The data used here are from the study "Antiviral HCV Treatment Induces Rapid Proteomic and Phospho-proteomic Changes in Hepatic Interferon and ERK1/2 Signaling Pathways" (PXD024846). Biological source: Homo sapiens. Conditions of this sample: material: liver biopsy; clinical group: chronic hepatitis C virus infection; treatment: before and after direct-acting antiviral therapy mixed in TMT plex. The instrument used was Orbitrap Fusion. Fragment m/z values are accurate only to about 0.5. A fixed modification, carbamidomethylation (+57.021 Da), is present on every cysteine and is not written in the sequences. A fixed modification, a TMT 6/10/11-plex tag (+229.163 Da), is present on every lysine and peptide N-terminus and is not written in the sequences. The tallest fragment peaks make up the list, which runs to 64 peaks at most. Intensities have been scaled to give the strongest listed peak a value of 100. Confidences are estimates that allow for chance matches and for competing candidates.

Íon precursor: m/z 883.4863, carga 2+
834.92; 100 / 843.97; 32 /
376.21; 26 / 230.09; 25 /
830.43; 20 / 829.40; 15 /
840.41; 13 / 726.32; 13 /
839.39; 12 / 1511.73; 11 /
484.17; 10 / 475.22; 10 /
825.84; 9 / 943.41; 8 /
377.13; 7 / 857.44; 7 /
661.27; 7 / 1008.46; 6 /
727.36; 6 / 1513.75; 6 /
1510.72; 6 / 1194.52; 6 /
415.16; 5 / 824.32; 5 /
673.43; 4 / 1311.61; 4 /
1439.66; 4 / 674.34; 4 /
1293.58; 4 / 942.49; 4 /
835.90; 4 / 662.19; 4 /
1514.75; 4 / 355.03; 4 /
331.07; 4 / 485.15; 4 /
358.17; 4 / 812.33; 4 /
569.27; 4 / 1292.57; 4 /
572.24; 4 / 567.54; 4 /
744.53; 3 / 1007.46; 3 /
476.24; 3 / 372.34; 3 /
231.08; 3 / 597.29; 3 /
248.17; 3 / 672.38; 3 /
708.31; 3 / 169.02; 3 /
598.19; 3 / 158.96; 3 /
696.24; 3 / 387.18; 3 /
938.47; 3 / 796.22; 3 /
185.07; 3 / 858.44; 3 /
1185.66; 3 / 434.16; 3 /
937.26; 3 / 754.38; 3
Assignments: 158.96 is imm W, 376.21 is y1, 377.13 is y1 iso1, 387.18 is a3, 415.16 is b3, 475.22 is y2, 476.24 is y2 iso1, 484.17 is b4-H3PO4, 485.15 is b4-H3PO4 iso1, 597.29 is b5-H3PO4, 661.27 is y3, 726.32 is b6-H3PO4, 727.36 is b6-H3PO4 iso1, 812.33 is y5-NH3, 824.32 is b6, 829.40 is y5, 834.92 is precursor-H3PO4 2+, 839.39 is b7-H3PO4, 937.26 is b7, 942.49 is y6, 1007.46 is b9-H3PO4, 1292.57 is b11-H3PO4
Possible identities:
1. GAGS(ph)LELPAWVK (high, 99%)
Calculated mass: 1764.9581 Da
Mass error: -0.0 ppm
Cleavages seen: 6 of 11
Protein: Paralemmin-3 (PALM3, A6NDB9)
Order taken from the database: G1-G3, S4-E6, P8-A9